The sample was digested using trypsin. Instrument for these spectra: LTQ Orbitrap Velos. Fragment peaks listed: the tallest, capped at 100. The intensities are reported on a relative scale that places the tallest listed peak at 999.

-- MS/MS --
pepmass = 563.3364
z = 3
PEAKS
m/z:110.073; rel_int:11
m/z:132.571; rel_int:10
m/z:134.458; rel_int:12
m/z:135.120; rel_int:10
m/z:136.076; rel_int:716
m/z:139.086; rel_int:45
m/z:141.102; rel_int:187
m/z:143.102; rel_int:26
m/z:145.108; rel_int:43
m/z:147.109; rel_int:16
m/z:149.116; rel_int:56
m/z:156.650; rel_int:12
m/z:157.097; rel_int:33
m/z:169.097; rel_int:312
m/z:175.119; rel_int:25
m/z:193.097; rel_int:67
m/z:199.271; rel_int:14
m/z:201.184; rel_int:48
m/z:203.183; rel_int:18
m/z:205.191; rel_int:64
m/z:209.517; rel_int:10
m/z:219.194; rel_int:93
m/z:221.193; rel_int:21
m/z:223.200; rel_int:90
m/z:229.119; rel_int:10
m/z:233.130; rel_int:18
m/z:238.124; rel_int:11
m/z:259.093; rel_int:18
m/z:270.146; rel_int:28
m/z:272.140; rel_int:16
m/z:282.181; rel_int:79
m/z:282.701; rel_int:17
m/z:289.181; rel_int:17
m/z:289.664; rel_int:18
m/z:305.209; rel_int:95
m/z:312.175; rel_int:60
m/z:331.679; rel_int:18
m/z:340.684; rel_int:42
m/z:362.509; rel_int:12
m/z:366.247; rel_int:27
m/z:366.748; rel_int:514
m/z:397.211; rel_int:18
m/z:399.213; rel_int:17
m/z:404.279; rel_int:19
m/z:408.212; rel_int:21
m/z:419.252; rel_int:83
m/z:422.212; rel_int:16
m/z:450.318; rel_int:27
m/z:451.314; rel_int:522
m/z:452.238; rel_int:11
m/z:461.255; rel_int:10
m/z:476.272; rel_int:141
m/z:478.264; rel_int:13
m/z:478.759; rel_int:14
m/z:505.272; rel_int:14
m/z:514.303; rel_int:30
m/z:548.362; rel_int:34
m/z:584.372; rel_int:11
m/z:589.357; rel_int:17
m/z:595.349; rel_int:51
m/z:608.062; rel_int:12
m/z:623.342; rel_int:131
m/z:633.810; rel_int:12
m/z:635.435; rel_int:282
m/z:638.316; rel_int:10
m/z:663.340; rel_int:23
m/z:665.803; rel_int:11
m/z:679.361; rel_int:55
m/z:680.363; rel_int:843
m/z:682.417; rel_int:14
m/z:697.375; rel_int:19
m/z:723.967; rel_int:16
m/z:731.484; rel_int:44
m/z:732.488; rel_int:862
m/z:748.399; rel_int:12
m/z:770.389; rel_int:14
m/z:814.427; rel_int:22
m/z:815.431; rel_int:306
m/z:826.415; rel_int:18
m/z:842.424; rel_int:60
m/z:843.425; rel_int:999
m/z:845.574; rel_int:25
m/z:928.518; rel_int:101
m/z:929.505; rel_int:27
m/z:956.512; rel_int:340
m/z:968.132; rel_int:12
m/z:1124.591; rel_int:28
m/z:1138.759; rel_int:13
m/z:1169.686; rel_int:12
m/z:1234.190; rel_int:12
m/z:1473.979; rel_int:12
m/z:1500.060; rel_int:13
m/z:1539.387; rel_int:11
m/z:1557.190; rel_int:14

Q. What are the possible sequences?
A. [iTRAQ8plex]-NGFGYLPALK[iTRAQ8plex]
How sure: very strong

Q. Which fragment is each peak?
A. b5 843.425, y4 732.488, b4 680.363, Imm-Y 136.076, y1 451.314, y4²⁺ 366.748, b6 956.512, internal PA 169.097, a5 815.431, y3 635.435, internal PA-CO 141.102, b2 476.272, b3 623.342, a6 928.518, whole tag 305.209, b1 419.252, internal LPA 282.181, a3 595.349, b8 1124.591, y5 845.574, b4-NH3 663.340, y2²⁺ 282.701

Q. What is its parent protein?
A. Early light induced protein (LHL1, B7FNY6), residues 169 to 178.

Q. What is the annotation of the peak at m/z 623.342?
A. The identity of the m/z 623.342 peak is b3: the first 3 residues (NGF), charge 1+.

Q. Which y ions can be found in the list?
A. y1, y2, y3, y4 and y5.

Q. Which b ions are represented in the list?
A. b1, b2, b3, b4, b5, b6 and b8.